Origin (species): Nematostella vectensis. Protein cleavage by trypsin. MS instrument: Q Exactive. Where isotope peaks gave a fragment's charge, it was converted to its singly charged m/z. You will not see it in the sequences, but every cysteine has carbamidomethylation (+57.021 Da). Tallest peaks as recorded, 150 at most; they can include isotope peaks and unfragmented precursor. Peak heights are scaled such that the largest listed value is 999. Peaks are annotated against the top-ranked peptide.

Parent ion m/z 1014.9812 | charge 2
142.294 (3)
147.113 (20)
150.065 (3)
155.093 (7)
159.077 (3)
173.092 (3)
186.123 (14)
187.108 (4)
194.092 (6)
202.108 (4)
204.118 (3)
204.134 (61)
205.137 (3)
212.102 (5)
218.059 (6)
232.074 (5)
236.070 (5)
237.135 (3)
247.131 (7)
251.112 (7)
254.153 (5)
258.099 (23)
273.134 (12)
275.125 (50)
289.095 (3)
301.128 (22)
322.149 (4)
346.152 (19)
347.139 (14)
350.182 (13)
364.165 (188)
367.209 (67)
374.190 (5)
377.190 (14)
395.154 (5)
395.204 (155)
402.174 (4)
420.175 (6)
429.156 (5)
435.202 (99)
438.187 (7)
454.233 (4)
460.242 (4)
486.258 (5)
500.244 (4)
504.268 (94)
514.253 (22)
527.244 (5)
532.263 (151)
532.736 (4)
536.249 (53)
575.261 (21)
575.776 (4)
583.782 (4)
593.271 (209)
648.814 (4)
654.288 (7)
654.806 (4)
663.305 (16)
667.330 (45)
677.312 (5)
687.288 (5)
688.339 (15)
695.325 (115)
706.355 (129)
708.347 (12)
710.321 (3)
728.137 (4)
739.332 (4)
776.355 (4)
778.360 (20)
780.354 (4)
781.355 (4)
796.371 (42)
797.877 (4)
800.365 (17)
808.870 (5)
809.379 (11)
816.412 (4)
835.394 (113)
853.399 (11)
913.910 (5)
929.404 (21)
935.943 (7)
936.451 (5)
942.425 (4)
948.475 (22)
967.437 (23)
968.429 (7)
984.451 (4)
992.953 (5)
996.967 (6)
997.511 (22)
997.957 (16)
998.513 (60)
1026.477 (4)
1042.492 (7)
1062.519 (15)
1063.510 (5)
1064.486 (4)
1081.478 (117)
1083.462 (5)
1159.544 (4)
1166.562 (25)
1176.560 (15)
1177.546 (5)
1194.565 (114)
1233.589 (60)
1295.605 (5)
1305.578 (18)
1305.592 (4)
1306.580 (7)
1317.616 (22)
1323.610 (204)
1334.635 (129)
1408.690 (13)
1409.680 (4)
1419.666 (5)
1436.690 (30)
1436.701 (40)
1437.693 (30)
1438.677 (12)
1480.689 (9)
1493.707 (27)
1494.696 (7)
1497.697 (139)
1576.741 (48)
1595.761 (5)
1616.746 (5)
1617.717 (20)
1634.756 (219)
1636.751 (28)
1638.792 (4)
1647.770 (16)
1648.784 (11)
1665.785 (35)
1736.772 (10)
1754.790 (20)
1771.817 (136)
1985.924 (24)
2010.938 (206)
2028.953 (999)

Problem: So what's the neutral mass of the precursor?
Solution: Result 2027.948 Da; calc: (m/z − 1.00728) × 2.

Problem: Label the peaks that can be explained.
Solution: [(147.11, "y1 +K"), (204.13, "y2 +G"), (364.17, "y3 +C"), (435.20, "y4 +A"), (536.25, "y5 +T"), (593.27, "y6 +G"), (706.36, "y7 +L"), (835.39, "y8 +E"), (948.48, "y9 +I"), (1062.52, "y10 +N"), (1176.56, "y11 +N"), (1233.59, "y12 +G"), (1334.64, "y13 +T"), (1497.70, "y14 +Y"), (1634.76, "y15 +H"), (1771.82, "y16 +H"), (935.94, "y17^2 +V"), (159.08, "b2 +TG"), (395.20, "b4 +VH"), (532.26, "b5 +H"), (695.33, "b6 +Y"), (796.37, "b7 +T"), (853.40, "b8 +G"), (967.44, "b9 +N"), (1081.48, "b10 +N"), (1194.57, "b11 +I"), (1323.61, "b12 +E"), (1436.69, "b13 +L"), (1493.71, "b14 +G"), (797.88, "b15^2 +T"), (1665.79, "b16 +A"), (186.12, "y2-H2O"), (187.11, "y2-NH3"), (346.15, "y3-H2O"), (347.14, "y3-NH3"), (575.26, "y6-H2O"), (688.34, "y7-H2O"), (1159.54, "y11-NH3"), (1317.62, "y13-NH3"), (1616.75, "y15-H2O"), (1617.72, "y15-NH3"), (808.87, "y15-H2O^2"), (1754.79, "y16-NH3"), (377.19, "b4-H2O"), (514.25, "b5-H2O"), (677.31, "b6-H2O"), (778.36, "b7-H2O"), (532.74, "b10-NH3^2"), (1177.55, "b11-NH3"), (1305.59, "b12-H2O"), (1419.67, "b13-NH3"), (1576.74, "b15-H2O"), (367.21, "a4"), (504.27, "a5"), (667.33, "a6"), (1166.56, "a11"), (1295.61, "a12"), (1408.69, "a13"), (2028.95, "precursor"), (173.09, "int. TA"), (218.06, "int. CG"), (232.07, "int. AC"), (237.14, "int. VH"), (247.13, "int. HH-CO"), (273.13, "int. HY-CO"), (275.13, "int. HH"), (289.10, "int. ACG"), (301.13, "int. HY"), (374.19, "int. VHH"), (402.17, "int. HYT"), (438.19, "int. HHY"), (205.14, "y2 iso1"), (936.45, "y17^2 iso1"), (1437.69, "b13 iso1")]

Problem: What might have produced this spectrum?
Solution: TGVHHYTGNNIELGTACGK
ID confidence: 0.99

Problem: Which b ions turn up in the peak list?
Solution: b2, b4, b5, b6, b7, b8, b9, b10, b11, b12, b13, b14, b15 and b16.

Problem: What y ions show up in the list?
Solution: y1, y2, y3, y4, y5, y6, y7, y8, y9, y10, y11, y12, y13, y14, y15, y16 and y17.

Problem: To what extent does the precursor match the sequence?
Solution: Compared with the calculated m/z (1014.9814), the error amounts to -0.2 ppm.